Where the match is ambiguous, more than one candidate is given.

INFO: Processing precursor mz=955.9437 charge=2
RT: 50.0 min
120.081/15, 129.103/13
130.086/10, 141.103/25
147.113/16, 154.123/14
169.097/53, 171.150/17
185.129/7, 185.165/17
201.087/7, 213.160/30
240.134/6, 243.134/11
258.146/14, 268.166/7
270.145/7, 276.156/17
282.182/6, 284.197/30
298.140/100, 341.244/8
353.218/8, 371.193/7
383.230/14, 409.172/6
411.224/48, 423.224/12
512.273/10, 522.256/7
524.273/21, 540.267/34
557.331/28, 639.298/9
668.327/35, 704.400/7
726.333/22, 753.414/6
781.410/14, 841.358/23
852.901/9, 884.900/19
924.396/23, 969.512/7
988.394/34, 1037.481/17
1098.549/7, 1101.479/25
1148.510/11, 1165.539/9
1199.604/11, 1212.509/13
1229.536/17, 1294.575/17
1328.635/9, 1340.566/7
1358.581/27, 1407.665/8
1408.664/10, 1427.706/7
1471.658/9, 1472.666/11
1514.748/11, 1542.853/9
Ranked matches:
  (+43.01)-VPAELEQIM(+15.99)DSDTFEK: 0.80
Observed mass: 1909.873 Da
Annotation: y1+ 147.113; y2+ 276.156; y3+ 423.224; y4+ 524.273; y5+ 639.298; y6+ 726.333; y7+ 841.358; y8+ 988.394; y9+ 1101.479; y10+ 1229.536; y11+ 1358.581; y12+ 1471.658; y15++ 884.900; b2+ 240.134; y1-H2O+ 129.103; y1-NH3+ 130.086; y2-H2O+ 258.146; y8-CH4SO+ 924.396; y9-CH4SO+ 1037.481; y10-CH4SO+ 1165.539; y10-NH3+ 1212.509; y11-CH4SO+ 1294.575; y11-H2O+ 1340.566; y12-CH4SO+ 1407.665; y15-CH4SO++ 852.901; internal-PAE 298.140; internal-LEQ 371.193; internal-PAEL 411.224; internal-PAELE 540.267; internal-PAELEQ 668.327; Imm-F 120.081; y12-CH4SO+ iso1 1408.664; y12+ iso1 1472.666

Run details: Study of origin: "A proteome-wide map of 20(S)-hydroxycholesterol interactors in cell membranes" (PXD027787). The sample analysed here came from Mus musculus. Conditions of this sample: strain: NIH3T3; material: cell lysate; extract: biotinylated 20(S)-hydroxycholesterol probe pulldown. Digestion protease: trypsin. MS/MS fragmentation: HCD.